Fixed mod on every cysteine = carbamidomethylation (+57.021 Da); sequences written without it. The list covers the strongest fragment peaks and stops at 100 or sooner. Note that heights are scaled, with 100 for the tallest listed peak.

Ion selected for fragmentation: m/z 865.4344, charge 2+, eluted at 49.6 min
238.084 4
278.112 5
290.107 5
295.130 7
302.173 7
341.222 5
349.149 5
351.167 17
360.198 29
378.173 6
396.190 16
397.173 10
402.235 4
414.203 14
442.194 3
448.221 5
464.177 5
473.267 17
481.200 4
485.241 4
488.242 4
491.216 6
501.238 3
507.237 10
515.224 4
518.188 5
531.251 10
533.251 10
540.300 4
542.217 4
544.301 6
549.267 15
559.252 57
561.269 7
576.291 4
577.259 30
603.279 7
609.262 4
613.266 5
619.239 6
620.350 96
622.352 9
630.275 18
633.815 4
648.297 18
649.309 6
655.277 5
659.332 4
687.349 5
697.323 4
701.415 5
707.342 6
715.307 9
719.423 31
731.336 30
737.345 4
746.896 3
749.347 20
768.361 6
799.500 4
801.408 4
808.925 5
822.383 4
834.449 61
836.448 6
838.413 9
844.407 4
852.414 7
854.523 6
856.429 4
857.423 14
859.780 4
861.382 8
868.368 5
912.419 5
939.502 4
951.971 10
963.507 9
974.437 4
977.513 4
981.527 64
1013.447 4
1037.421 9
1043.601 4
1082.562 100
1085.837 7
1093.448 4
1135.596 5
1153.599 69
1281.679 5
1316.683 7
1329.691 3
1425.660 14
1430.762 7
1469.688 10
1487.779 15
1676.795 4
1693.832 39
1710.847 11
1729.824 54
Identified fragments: 360.198 = y(3)+, 620.350 = y(5)+, 719.423 = y(6)+, 834.449 = y(7)+, 981.527 = y(8)+, 1082.562 = y(9)+, 1153.599 = y(10)+, 1316.683 = y(11)+, 414.203 = b(4)+, 577.259 = b(5)+, 648.297 = b(6)+, 749.347 = b(7)+, 963.507 = y(8)-H2O+, 1135.596 = y(10)-H2O+, 707.342 = y(12)-NH3++, 396.190 = b(4)-H2O+, 397.173 = b(4)-NH3+, 559.252 = b(5)-H2O+, 731.336 = b(7)-H2O+, 549.267 = a(5)+, 856.429 = p-H2O++, 278.112 = int(NY), 349.149 = int(NYA), 448.221 = int(IGNY)
Possible identities:
1. EIGNYATFDVFINAR [firm, 99%]
Mods: none | Molecular formula: C79H116N20O24 | Theoretical neutral mass: 1728.8471 Da | Precursor neutral mass: 1728.854 Da | Order not fixed by the main ion series: E1-N4, F11-I12, N13-R15

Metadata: The analysed material came from Flavobacterium johnsoniae. Enzymatic digestion was performed using trypsin. The instrument used was timsTOF Pro.